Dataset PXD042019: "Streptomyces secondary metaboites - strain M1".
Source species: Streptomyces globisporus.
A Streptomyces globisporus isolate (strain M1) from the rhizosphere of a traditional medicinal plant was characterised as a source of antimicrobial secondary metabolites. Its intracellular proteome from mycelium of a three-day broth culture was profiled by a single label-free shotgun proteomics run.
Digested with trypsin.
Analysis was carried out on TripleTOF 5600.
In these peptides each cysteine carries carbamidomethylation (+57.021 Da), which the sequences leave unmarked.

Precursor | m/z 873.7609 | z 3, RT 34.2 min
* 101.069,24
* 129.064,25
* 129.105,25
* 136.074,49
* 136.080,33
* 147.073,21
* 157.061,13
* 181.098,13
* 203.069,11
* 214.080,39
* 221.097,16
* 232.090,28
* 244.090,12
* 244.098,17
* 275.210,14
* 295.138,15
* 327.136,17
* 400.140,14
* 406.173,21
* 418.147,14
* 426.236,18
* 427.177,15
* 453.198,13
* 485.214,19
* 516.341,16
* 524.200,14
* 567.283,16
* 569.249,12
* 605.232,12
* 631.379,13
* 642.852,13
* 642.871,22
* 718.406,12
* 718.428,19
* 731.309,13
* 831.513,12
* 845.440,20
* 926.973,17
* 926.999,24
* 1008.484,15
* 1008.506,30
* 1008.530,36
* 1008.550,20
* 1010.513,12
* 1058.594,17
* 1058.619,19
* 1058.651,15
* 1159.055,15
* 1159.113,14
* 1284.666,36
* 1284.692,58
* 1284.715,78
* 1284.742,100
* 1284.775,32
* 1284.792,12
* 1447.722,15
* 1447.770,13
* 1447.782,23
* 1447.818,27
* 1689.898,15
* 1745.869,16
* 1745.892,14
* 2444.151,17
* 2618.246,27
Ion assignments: y2 at 275.210 | y4 at 516.341 | y5 at 631.379 | y6 at 718.406 | y10 at 1058.619 | y12 at 1284.715 | y12^2 at 642.871 | y13 at 1447.782 | y16 at 1689.898 | y16^2 at 845.440 | y17^2 at 926.973 | y18^2 at 1008.506 | y21^2 at 1159.055 | b3 at 232.090 | b2-H2O at 157.061 | b3-H2O at 214.080 | b5-H2O at 400.140 | internal YGGQ at 406.173 | imm Y at 136.074
Likeliest peptide: SSGADSVYYGGQYPEGGLLSDQIKK (confidence 99%)
Modified residues: none | Chemical formula: C115H175N29O41 | Mass error: +4.1 ppm | Explained intensity: 33% | Bond coverage: 12 of 24 | Residues whose order the peaks leave open: S1-G3, D5-V7, G10-Q12, P14-E15, G16-L19, Q22-I23